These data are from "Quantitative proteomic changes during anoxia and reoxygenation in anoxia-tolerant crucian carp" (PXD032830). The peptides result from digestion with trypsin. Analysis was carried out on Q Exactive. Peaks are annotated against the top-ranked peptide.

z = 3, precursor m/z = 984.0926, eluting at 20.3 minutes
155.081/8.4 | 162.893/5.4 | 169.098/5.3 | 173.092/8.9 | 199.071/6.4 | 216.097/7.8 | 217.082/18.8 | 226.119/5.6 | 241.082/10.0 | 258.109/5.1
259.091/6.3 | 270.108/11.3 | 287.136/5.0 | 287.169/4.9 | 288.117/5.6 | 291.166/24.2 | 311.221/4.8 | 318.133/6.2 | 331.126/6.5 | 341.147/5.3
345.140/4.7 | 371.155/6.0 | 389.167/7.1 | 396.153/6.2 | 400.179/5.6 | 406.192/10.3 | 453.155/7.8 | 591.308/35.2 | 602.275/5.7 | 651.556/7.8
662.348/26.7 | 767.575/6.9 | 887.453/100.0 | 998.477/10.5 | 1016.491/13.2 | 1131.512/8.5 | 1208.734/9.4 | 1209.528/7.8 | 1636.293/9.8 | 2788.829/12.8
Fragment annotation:
291.166,y3 +SGK
406.192,y4 +D
591.308,y6 +GK
662.348,y7 +A
887.453,y9 +PQ
1016.491,y10 +E
1131.512,y11 +D
173.092,b2 +AT
288.117,b3 +D
389.167,b4 +T
602.275,b7 +GGV
998.477,y10-H2O
155.081,b2-H2O
270.108,b3-H2O
371.155,b4-H2O
199.071,TD-H2O internal
216.097,TGG internal
217.082,TD internal
226.119,PQ internal
241.082,EE-H2O internal
258.109,QE internal
259.091,EE internal
331.126,DTGG internal
345.140,QTD internal
Sequences that fit:
1. ATDTGGVEEETAGDQEQTDEPQAGKDSGK: good, 90%
Modifications: none; Formula: C116H184N34O56; Error: -1.2 ppm; Intensity explained: 76%